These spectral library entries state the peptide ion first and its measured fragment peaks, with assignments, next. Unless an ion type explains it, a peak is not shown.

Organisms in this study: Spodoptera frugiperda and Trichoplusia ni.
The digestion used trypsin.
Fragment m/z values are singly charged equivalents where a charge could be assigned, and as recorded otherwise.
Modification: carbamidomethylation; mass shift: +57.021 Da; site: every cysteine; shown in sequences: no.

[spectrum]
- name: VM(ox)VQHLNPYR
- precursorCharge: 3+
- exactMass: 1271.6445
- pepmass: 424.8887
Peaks
110.071:1000[imm(H)] 136.076:686[imm(Y)] 175.119:763[y1] 183.112:227[b2-CH4SO] 219.116:166[a2] 435.235:562[y3] 549.275:592[y4] 662.360:475[y5]
799.419:706[y6] 927.477:171[y7]
Confidence: 99%

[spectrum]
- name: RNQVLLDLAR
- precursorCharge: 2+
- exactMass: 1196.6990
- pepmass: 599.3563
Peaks
112.087:30[imm(R-NH3)] 157.108:52[y1-H2O] 158.092:53[y1-NH3] 175.119:284[y1] 359.240:240[y3] 498.280:29[b4] 611.362:34[b5] 822.447:66[b7-NH3]
839.475:277[b7] 1041.609:54[y9] 1197.703:1000[p]
Confidence: 99%

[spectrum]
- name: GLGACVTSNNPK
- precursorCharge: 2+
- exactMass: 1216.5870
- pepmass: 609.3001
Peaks
129.102:218[y1-H2O] 133.043:376[imm(C(cam))] 143.118:885[a2] 147.113:163[y1] 171.113:439[b2] 226.155:111[y2-H2O] 228.134:700[b3] 244.166:465[y2]
271.176:247[a4] 289.097:242[GAC internal] 299.171:107[b4] 341.182:94[y3-NH3] 358.208:142[y3] 417.172:140[TSNN internal] 472.252:119[y4] 660.331:1000[y6]
759.402:495[y7] 919.431:330[y8] 1047.489:232[y10]
Confidence: 99%

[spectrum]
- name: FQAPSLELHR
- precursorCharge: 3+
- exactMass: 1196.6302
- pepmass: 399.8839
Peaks
110.072:97[imm(H)] 120.081:1000[imm(F)] 158.092:62[y1-NH3] 175.119:308[y1] 276.134:134[b2] 312.179:100[y2] 425.262:122[y3] 554.305:181[y4]
667.389:150[y5] 754.420:273[y6] 851.470:213[y7]
Confidence: 99%